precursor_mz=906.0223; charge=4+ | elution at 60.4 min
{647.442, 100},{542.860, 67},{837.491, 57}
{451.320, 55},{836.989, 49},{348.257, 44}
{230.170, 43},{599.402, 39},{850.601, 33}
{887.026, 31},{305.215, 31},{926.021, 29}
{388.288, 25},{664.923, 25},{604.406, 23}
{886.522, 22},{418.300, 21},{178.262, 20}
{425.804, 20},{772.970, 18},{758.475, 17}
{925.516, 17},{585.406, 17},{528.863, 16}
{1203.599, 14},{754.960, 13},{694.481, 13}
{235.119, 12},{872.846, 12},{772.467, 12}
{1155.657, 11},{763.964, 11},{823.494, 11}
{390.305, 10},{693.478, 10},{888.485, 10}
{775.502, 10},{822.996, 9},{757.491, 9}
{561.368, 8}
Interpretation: [TMTpro]-IK[TMTpro]PHLMSQEVPEDWDK[TMTpro]QPVK[TMTpro]
Reliability: firm
PTMs: a TMTpro tag on the N-terminus, a TMTpro tag on K2, a TMTpro tag on K16 and a TMTpro tag on K20 | Mass error: +1.6 ppm | Share of listed intensity explained: 73% | Precursor neutral mass: 3620.060 Da | Order not shown by the fragments: P3-H4, S7-Q8, P11-D13, W14-D15, P18-V19
Identified fragments: 235.119 int(PH); 305.215 whole tag; 390.305 a1; 418.300 b1; 425.804 b2²⁺; 451.320 y1; 542.860 b4²⁺; 561.368 int(K[TMTpro]Q); 599.402 b5²⁺; 604.406 y5²⁺; 647.442 y3; 664.923 b6²⁺; 754.960 y7²⁺; 757.491 y4-H2O; 758.475 y4-NH3; 772.467 b8²⁺; 772.970 b8²⁺+i; 775.502 y4; 836.989 b9²⁺; 837.491 b9²⁺+i; 850.601 b2; 886.522 b10²⁺; 887.026 b10²⁺+i; 925.516 y10²⁺; 926.021 y10²⁺+i

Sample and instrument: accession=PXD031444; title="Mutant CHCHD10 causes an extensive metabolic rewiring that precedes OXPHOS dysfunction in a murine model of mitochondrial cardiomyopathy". The analysed material came from Mus musculus. Heart tissue was minced, homogenized and lysed in 9 M urea, 50 mM Tris pH 8 with phosphatase and protease inhibitors. LC-MS/MS was run on an Orbitrap Fusion Lumos. Recorded for this sample: material: heart. Peptides were produced with trypsin as the protease. Acquisition: HCD on Orbitrap Fusion Lumos.